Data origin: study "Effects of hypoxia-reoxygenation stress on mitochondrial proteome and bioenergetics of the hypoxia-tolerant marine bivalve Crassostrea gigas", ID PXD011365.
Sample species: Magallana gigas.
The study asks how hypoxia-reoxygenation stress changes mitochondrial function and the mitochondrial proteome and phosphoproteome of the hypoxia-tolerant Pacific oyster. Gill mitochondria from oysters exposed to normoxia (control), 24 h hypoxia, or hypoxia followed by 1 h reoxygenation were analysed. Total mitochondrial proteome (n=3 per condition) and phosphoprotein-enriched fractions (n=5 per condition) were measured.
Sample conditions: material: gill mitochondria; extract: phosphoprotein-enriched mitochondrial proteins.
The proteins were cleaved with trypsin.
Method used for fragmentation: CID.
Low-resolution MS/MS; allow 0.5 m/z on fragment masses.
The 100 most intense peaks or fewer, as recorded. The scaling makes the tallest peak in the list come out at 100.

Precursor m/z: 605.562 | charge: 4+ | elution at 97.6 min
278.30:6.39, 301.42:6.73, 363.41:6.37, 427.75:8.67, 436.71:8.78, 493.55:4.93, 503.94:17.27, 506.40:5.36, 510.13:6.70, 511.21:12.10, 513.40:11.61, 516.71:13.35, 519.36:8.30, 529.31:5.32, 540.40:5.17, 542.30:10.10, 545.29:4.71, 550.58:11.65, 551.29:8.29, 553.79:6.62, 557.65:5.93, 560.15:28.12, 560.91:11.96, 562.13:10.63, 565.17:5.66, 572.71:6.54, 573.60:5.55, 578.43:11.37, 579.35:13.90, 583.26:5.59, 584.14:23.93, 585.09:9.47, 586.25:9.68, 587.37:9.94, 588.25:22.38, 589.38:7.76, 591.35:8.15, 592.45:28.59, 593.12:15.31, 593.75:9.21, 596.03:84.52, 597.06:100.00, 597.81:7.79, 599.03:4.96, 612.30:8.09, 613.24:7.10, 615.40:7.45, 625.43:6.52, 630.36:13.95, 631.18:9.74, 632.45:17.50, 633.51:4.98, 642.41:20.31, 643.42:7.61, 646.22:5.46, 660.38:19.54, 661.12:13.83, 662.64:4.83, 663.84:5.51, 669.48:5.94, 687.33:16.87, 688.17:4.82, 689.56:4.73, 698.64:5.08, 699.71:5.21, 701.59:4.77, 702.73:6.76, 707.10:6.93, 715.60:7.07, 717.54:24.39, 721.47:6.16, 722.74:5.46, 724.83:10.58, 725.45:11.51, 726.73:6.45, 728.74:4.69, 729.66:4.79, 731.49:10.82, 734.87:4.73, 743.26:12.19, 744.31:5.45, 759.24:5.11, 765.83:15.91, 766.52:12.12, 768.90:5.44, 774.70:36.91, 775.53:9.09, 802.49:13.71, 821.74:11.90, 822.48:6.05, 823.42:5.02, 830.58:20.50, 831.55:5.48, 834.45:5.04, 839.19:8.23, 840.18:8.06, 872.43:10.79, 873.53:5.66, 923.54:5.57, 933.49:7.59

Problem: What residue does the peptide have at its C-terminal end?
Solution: Lysine, symbol K.

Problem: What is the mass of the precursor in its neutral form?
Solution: From (m/z − 1.00728) × 4 we get 2418.219 Da.

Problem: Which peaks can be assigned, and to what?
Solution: b7²⁺ = 436.71; y5 = 513.40; b4 = 529.31; y11²⁺ = 596.03; b5-H2O = 612.30; b5 = 630.36; y6 = 642.41; y6 isotope = 643.42; y12²⁺ = 660.38; y13²⁺ = 717.54; b6-H2O = 725.45; b6 = 743.26; b6 isotope = 744.31; y14²⁺ = 774.70; y15²⁺ = 839.19; b7 = 872.43; b7 isotope = 873.53

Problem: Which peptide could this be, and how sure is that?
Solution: DHYLTLENNEALHQVEVLPGK (99%)